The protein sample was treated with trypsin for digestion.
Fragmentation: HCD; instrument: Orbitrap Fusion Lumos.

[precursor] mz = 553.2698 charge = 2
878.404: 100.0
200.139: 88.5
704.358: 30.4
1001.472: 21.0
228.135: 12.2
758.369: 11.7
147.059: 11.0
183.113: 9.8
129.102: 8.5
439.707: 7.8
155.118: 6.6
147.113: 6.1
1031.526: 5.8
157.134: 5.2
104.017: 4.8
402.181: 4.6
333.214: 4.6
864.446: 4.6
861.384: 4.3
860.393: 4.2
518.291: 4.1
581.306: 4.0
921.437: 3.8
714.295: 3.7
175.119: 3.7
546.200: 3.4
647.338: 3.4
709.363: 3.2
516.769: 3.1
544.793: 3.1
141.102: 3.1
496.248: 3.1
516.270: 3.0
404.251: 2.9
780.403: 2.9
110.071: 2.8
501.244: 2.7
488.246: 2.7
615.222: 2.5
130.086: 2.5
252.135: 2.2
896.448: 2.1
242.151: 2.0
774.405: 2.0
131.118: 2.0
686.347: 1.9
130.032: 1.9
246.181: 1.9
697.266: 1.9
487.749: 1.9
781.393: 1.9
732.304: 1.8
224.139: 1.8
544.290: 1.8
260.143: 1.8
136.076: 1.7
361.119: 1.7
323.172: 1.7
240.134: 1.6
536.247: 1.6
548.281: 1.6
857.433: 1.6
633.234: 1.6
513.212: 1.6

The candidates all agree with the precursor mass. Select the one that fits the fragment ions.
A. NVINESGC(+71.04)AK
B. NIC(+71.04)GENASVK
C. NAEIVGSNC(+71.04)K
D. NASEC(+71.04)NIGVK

Which one? B, NIC(+71.04)GENASVK.

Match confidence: 0.90
Fragment ions: 129.102: y1-H2O, 130.086: y1-NH3, 147.113: y1, 200.139: a2, 228.135: b2, 246.181: y2, 333.214: y3, 361.119: internal C(+71.04)GE, 402.181: b3, 404.251: y4, 439.707: y8++, 496.248: y9++, 518.291: y5, 647.338: y6, 686.347: y7-H2O, 704.358: y7, 860.393: y8-H2O, 861.384: y8-NH3, 878.404: y8